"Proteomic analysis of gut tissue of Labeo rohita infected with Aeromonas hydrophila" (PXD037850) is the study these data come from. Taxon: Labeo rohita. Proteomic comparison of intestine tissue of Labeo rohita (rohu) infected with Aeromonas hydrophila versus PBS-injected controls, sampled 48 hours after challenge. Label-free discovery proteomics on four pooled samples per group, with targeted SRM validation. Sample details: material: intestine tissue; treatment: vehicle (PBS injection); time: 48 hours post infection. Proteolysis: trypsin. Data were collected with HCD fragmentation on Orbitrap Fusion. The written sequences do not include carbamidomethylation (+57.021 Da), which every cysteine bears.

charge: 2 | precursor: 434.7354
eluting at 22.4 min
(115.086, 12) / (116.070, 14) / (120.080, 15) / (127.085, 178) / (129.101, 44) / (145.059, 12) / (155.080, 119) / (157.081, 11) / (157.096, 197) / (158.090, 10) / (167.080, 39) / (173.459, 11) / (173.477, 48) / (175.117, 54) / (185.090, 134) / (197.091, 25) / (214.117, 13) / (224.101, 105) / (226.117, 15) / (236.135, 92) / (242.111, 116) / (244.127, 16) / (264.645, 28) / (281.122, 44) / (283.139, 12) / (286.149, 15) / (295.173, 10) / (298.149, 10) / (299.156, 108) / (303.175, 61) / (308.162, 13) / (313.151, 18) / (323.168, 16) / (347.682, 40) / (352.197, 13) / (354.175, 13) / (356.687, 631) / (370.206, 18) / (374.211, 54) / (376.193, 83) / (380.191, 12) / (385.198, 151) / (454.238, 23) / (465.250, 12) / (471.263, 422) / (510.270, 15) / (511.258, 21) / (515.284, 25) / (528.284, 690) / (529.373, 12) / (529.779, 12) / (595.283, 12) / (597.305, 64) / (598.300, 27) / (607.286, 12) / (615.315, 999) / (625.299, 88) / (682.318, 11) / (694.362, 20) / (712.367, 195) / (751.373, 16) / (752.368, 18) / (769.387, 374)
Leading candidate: VGPSGPAGAR, 99%
Mass error: -0.0 ppm
Share of listed intensity explained: 91%
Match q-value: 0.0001
Order not fixed by the main ion series: G8-A9
Matched peaks: internal-GP-CO (127.09), a2 (129.10), internal-SG (145.06), internal-GP (155.08), b2 (157.10), y1-NH3 (158.09), internal-PS-H2O (167.08), y1 (175.12), internal-PS (185.09), internal-GPS-H2O (224.10), internal-GPA (226.12), y5(2+) (236.14), internal-GPS (242.11), y6(2+) (264.65), internal-GPAG (283.14), y3-NH3 (286.15), y7-H2O(2+) (299.16), y3 (303.18), y7(2+) (308.16), b4-H2O (323.17), y8-H2O(2+) (347.68), y8(2+) (356.69), y4 (374.21), y9-H2O(2+) (376.19), b5-H2O (380.19), y9(2+) (385.20), y5-NH3 (454.24), y5 (471.26), y6-NH3 (511.26), y6 (528.28), y7-H2O (597.31), y7 (615.32), y8-H2O (694.36), y8 (712.37), y9-H2O (751.37), y9-NH3 (752.37), y9 (769.39)